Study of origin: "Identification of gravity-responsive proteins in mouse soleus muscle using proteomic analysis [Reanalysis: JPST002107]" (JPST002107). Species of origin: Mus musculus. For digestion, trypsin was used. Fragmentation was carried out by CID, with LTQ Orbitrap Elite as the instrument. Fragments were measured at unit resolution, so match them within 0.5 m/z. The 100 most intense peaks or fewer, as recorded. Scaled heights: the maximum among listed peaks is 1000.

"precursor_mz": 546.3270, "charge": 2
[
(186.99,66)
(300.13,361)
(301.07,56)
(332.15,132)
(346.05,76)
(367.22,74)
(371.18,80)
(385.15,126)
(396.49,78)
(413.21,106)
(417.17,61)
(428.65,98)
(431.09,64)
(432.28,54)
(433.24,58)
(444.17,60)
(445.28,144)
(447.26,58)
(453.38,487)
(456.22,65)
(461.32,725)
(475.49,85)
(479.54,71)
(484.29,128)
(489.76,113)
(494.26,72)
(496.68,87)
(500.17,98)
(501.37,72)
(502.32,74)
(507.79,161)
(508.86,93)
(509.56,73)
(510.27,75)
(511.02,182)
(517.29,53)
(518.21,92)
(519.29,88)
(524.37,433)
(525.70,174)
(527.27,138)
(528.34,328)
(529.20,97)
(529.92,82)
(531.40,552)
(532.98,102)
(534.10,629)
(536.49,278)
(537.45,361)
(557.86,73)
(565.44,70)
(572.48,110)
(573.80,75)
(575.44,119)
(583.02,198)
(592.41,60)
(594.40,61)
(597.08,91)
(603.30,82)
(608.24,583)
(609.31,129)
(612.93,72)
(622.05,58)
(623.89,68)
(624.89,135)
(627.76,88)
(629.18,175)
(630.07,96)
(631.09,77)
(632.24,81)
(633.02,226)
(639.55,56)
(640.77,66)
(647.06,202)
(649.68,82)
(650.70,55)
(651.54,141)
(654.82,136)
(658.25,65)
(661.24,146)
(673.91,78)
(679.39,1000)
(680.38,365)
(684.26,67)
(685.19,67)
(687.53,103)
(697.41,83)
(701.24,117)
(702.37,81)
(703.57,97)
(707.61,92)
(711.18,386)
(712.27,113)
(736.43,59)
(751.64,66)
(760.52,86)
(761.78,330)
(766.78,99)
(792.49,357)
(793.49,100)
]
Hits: {"ADLIAYLK[+57.0215]K": "70%", "something unlisted": "30%"}
Fragment assignments: 186.99 [b2] | 300.13 [b3] | 332.15 [y2] | 413.21 [b4] | 445.28 [y3] | 453.38 [y7^2] | 456.22 [a5] | 484.29 [b5] | 511.02 [y8^2] | 537.45 [precursor-H2O^2] | 608.24 [y4] | 609.31 [y4 iso1] | 679.39 [y5] | 680.38 [y5 iso1] | 792.49 [y6] | 793.49 [y6 iso1]